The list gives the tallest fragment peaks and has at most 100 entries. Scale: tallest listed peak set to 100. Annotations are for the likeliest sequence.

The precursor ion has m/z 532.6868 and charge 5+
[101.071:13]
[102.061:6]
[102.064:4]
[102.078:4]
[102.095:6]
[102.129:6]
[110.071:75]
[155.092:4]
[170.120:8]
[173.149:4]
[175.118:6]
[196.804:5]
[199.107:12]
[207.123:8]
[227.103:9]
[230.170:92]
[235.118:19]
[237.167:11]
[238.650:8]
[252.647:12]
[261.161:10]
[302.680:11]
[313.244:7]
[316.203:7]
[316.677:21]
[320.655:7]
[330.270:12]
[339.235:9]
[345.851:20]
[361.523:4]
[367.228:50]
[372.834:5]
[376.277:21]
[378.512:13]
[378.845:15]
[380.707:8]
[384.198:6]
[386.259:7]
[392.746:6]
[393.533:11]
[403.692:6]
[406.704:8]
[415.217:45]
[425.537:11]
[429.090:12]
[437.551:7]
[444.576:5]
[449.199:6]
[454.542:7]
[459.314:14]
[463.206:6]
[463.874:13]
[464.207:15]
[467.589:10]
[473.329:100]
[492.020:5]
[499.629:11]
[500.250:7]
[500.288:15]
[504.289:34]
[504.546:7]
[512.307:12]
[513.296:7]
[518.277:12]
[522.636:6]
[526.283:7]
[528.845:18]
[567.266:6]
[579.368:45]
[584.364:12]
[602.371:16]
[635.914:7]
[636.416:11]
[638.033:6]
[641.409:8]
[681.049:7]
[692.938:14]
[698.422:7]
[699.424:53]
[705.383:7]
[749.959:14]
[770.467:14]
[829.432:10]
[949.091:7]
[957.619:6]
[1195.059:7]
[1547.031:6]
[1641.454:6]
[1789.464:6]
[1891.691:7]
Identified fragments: imm Q at 101.071, imm H at 110.071, int(PE-28) at 199.107, int(PH-28) at 207.123, int(PE) at 227.103, cleaved tag at 230.170, int(PH) at 235.118, y2^2 at 237.167, b2^2 at 252.647, b3^2 at 316.677, a1 at 339.235, b1 at 367.228, y1 at 376.277, b4^2 at 380.707, b5-98^2 at 415.217, int(TK(+229.16)) at 459.314, int(PHNN) at 463.206, b9^3 at 463.874, b5^2 at 464.207, y2 at 473.329, b2 at 504.289, y5^2 at 528.845, y6^2 at 579.368, y3-18 at 584.364, y3 at 602.371, y7^2 at 635.914, y7^2 iso1 at 636.416, y8^2 at 692.938, y4 at 699.424, y9^2 at 749.959, b5-98 at 829.432
Rank 1: (+229.16)-HHQQS(+79.97)PHNNLTK(+229.16)PEPK(+229.16)
Confidence in the match: 0.99
Elemental formula: C105[13C]12H187N31[15N]3O34P | Monoisotopic mass: 2658.4000 Da | Error: -0.9 ppm | Explained intensity: 63% | Bonds covered: 14 of 15 | Organism: Rattus norvegicus | Observed mass: 2658.398 Da | Order not fixed by the main ion series: P6-H7

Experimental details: Sample origin: Rattus norvegicus. Experimental condition: strain: INS-1E; material: cell lysate; medium: Krebs-Ringer bicarbonate HEPES buffer; extract: TiO2 phosphopeptide-enriched; multiplexed conditions: high glucose 16.7 mM and low glucose 2.5 mM at 5, 30 and 60 min. The digest was prepared with trypsin. Instrument of acquisition: LTQ Orbitrap Elite.